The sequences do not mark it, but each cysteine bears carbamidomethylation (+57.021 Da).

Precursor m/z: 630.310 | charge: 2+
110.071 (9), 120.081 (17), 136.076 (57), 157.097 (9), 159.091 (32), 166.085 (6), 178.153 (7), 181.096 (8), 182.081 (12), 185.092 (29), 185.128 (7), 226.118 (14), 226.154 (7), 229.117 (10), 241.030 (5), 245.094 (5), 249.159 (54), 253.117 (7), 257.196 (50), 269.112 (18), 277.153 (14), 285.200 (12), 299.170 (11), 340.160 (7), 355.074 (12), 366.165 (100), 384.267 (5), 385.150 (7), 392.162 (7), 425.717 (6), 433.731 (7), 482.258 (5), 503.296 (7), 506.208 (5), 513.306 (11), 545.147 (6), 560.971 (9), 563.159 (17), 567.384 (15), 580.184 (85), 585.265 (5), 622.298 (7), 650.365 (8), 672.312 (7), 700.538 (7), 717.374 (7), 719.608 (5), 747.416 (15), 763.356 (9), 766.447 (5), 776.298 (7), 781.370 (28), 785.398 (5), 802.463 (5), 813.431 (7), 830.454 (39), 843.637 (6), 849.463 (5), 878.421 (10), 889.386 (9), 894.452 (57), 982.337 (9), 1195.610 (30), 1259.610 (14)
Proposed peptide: M(ox)PFNKFIPSY, probability 0.99
Chemical formula: C61H86N12O15S
Intensity explained: 40%
Bonds covered: 7 of 9
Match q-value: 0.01
Protein: Meiosis regulator and mRNA stability factor 1 (MARF1, Q9Y4F3)
Observed mass: 1258.605 Da
Residues whose order the peaks leave open: M1-P2, K5-F6
Fragment assignments: Imm-F (120.081), Imm-Y (136.076), b(2)-CH4SO (181.096), y(1) (182.081), b(2) (245.094), y(2) (269.112), y(3) (366.165), b(3) (392.162), internal-NKFI (503.296), b(4) (506.208), b(6)-CH4SO (717.374), internal-PFNKFI (747.416), b(6)-H2O (763.356), b(6) (781.370), b(7)-CH4SO (830.454), b(7) (894.452), precursor (1259.610)

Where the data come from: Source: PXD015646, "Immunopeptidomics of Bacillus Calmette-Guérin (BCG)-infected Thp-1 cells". A protease was not used on the sample before the peptides were measured. Spectra from Orbitrap Fusion Lumos.